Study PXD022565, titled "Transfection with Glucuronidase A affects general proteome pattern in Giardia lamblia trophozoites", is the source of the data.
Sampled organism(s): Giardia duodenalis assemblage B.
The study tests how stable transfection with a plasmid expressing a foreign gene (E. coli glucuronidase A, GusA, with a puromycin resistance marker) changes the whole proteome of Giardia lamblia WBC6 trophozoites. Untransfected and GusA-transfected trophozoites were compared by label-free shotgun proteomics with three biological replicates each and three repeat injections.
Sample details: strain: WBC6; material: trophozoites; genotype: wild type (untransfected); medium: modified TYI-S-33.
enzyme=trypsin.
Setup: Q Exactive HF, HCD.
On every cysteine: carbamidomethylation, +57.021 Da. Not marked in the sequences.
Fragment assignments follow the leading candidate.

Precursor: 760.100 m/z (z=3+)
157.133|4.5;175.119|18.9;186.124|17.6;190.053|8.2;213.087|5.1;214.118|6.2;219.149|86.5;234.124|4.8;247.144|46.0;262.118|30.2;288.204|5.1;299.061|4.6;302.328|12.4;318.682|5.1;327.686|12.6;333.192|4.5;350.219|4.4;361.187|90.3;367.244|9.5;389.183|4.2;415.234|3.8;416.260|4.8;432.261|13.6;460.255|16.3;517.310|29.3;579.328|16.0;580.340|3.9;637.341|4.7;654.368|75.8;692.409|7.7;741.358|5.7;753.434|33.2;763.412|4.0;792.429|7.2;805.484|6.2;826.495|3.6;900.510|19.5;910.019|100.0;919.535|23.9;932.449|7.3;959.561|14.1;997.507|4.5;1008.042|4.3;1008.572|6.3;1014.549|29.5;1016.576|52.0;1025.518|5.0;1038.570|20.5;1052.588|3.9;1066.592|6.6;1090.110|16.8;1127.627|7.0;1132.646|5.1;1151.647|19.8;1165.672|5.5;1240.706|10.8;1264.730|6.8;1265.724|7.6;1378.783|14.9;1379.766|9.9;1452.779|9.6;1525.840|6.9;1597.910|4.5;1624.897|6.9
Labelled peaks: 175.119 [y1], 186.124 [NV-28 internal], 213.087 [PD internal], 214.118 [NV internal], 219.149 [a2], 234.124 [FN-28 internal], 247.144 [b2], 262.118 [FN internal], 288.204 [y2], 318.682 [y5-18^2+], 327.686 [y5^2+], 333.192 [a3], 361.187 [b3], 367.244 [PLR internal], 416.260 [y3], 432.261 [a4], 460.255 [b4], 517.310 [y4], 579.328 [PLRPD internal], 637.341 [y5-17], 654.368 [y5], 692.409 [PLRPDI internal], 753.434 [y6], 826.495 [b7], 900.510 [y7], 910.019 [y15^2+], 959.561 [y16^2+], 997.507 [y8-17], 1014.549 [y8], 1016.576 [y17^2+], 1038.570 [b9], 1052.588 [b18^2+], 1090.110 [y18^2+], 1127.627 [y9], 1151.647 [b10], 1240.706 [y10], 1264.730 [b11], 1265.724 [b11 isotope], 1378.783 [b12], 1452.779 [y12], 1525.840 [b13], 1624.897 [b14]
Putative peptide: VFNVPLRPDIINFVHTQLR - 0.99
Formula: C106H168N30O26
Bond coverage: 15 of 18
Observed mass: 2277.278 Da
Stretches of unproven order: P5-R7, P8-D9